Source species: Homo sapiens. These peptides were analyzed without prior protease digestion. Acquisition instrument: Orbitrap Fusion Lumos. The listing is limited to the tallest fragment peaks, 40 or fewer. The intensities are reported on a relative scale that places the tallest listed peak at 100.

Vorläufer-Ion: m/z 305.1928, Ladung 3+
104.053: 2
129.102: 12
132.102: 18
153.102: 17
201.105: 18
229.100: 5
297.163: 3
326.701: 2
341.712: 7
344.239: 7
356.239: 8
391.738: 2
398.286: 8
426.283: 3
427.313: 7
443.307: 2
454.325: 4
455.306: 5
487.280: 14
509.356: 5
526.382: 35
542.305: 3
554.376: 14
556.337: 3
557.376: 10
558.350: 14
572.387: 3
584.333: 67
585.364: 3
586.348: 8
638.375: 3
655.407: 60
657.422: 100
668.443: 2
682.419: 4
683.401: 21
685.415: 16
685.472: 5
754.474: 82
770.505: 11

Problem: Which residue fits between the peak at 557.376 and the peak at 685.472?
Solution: The gap amounts to 128.096; the matching residue is lysine (K) at residue mass 128.095.

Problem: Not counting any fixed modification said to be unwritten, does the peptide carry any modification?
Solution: No, none.

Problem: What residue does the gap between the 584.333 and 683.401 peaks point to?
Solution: The spacing of 99.068 matches valine (V), whose residue mass is 99.068.

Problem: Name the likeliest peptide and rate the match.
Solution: PMKARVVL, almost certain, 99%

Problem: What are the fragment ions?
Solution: b5 at 584.33, a6 at 655.41, b6 at 683.40, a2 at 201.11, y1 at 132.10, internal MKAR at 487.28, y5 at 557.38, internal KAR at 356.24, y6 at 685.47, b2 at 229.10, internal KARV at 455.31, a5 at 556.34, internal ARVV at 426.28, y6-17 at 668.44, b7^2 at 391.74, imm M at 104.05

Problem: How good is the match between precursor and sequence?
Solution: The calculated m/z comes out at 305.1932, for an error of -1.4 ppm.